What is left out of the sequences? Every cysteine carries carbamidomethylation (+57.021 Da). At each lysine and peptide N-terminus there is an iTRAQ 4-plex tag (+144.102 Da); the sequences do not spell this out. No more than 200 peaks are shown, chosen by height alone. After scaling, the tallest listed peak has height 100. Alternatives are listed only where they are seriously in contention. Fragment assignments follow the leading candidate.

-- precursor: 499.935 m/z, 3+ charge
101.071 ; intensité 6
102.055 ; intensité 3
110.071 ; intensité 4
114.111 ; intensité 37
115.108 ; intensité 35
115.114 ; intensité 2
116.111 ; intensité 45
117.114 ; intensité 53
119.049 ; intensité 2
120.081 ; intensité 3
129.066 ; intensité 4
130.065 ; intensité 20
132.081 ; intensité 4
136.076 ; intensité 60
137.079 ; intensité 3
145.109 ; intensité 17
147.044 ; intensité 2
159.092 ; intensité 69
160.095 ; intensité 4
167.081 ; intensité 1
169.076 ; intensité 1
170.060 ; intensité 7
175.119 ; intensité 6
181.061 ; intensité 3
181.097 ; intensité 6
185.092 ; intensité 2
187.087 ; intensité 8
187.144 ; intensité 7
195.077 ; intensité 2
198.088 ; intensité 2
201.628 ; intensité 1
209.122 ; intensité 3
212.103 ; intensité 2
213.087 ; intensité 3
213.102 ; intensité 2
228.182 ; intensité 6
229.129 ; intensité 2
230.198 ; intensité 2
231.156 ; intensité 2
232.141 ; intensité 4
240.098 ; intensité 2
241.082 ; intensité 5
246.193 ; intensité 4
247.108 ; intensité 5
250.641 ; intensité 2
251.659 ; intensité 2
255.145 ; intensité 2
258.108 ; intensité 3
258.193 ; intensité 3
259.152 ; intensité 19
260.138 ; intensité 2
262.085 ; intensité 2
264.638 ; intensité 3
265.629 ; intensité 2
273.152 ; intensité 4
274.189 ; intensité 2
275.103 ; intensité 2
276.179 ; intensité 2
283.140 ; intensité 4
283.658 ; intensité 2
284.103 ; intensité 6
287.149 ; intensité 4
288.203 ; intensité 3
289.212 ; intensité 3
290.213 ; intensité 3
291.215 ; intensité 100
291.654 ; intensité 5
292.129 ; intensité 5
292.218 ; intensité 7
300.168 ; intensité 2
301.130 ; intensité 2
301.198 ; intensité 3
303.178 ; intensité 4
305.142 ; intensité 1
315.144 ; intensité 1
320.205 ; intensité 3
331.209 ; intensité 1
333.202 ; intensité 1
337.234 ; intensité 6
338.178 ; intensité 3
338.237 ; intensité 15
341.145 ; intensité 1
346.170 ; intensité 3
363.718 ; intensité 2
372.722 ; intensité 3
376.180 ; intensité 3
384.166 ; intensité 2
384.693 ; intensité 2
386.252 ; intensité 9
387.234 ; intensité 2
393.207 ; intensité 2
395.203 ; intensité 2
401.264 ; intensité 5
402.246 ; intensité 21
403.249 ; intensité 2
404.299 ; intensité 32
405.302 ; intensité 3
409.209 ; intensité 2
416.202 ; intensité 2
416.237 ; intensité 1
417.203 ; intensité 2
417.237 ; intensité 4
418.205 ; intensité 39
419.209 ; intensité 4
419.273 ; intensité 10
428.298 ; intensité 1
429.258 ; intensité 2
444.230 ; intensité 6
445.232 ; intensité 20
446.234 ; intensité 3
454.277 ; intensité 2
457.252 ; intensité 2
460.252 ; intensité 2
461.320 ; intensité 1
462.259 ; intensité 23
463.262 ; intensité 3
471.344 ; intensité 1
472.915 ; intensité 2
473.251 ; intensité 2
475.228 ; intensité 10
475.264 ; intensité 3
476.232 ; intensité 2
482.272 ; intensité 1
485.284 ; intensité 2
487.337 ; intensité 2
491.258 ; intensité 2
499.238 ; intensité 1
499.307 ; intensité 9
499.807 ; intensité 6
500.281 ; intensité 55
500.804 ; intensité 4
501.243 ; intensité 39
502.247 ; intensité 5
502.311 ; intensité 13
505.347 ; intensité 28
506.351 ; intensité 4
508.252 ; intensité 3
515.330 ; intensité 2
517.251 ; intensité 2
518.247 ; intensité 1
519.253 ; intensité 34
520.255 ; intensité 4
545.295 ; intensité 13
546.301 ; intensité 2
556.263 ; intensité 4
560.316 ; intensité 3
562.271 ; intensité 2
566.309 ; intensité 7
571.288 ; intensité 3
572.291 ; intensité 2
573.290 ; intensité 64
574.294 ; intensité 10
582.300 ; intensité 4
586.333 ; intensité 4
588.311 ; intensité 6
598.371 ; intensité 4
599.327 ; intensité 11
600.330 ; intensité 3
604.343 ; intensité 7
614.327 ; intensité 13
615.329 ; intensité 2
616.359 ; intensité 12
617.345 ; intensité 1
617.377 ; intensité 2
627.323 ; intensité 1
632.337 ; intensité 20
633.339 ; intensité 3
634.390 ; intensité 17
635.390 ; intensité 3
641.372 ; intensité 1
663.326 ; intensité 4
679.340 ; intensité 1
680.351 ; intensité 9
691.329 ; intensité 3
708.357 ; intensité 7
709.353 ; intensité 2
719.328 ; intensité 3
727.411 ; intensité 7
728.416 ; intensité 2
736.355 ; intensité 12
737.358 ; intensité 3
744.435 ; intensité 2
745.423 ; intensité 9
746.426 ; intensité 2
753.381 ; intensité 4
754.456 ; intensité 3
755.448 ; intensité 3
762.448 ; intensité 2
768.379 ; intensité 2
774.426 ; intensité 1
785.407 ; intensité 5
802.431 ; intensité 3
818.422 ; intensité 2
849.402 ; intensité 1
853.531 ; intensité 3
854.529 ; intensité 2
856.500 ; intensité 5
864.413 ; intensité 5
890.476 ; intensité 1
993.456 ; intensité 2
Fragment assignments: 291.22 = y1 +K, 404.30 = y2 +I, 505.35 = y3 +T, 634.39 = y4 +E, 762.45 = y5 +Q, 259.15 = b1 +N, 445.23 = b2 +W, 573.29 = b3 +Q, 736.36 = b4 +Y, 864.41 = b5 +Q, 993.46 = b6 +E, 274.19 = y1-NH3, 487.34 = y3-H2O, 744.44 = y5-H2O, 745.42 = y5-NH3, 372.72 = y5-H2O 2+, 556.26 = b3-NH3, 719.33 = b4-NH3, 231.16 = a1, 417.24 = a2, 545.30 = a3, 708.36 = a4, 240.10 = int. QE-H2O, 258.11 = int. QE, 287.15 = int. WQ-CO, 292.13 = int. QY, 315.14 = int. WQ, 101.07 = Imm-Q, 102.06 = Imm-E, 136.08 = Imm-Y, 159.09 = Imm-W, 145.11 = cleaved tag, 114.11 = tag reporter, 115.11 = tag reporter, 115.11 = tag reporter, 116.11 = tag reporter, 117.11 = tag reporter, 137.08 = Imm-Y 13C, 160.10 = Imm-W 13C, 292.22 = y1 13C, 405.30 = y2 13C, 446.23 = b2 13C, 506.35 = y3 13C, 546.30 = a3 13C, 574.29 = b3 13C, 635.39 = y4 13C, 737.36 = b4 13C, 746.43 = y5-NH3 13C
Best match: NWQYQETIK [99%]
Modifications: only the fixed ones
Calculated mass: 1496.7867 Da
Matched intensity: 49%
Backbone bonds with an ion: 8 of 8
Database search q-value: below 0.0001
From protein: 26S proteasome non-ATPase regulatory subunit 6 (Psmd6, Q99JI4)
Residues: 363-371
Taxon: Mus musculus
Precursor neutral mass: 1496.783 Da

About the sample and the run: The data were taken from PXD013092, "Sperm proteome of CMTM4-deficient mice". The material is from Mus musculus. Recorded for this sample: material: sperm; itraq mix: Cmtm4 knockout and wild type. Proteolytic enzyme: trypsin. Spectra were acquired on Q Exactive.